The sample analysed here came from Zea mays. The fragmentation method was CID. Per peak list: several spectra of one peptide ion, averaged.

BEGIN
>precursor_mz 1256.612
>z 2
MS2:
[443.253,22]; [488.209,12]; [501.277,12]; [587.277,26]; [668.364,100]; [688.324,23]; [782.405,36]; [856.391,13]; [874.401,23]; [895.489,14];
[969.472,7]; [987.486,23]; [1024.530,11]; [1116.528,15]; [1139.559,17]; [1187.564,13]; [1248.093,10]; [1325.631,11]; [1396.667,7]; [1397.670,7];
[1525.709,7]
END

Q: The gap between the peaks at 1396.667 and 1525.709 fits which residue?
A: For a gap of 129.042, the match is glutamate (E), with residue mass 129.043.

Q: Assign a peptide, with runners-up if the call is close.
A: LGDAMVTWIEAWDELNPAGPAAGK - firm, 99%

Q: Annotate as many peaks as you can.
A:
| m/z | ion |
|---|---|
| 443.253 | y(5) |
| 668.364 | y(8) |
| 782.405 | y(9) |
| 895.489 | y(10) |
| 1024.530 | y(11) |
| 1139.559 | y(12) |
| 1325.631 | y(13) |
| 1396.667 | y(14) |
| 1525.709 | y(15) |
| 488.209 | b(5) |
| 587.277 | b(6) |
| 688.324 | b(7) |
| 874.401 | b(8) |
| 987.486 | b(9) |
| 1116.528 | b(10) |
| 1187.564 | b(11) |
| 856.391 | b(8)-18 |
| 969.472 | b(9)-18 |
| 1248.093 | parent-17^2 |
| 1397.670 | y(14) isotope |

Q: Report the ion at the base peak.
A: Ion y(8) is the peak at m/z 668.364: the last 8 residues (PAGPAAGK), charge 1+.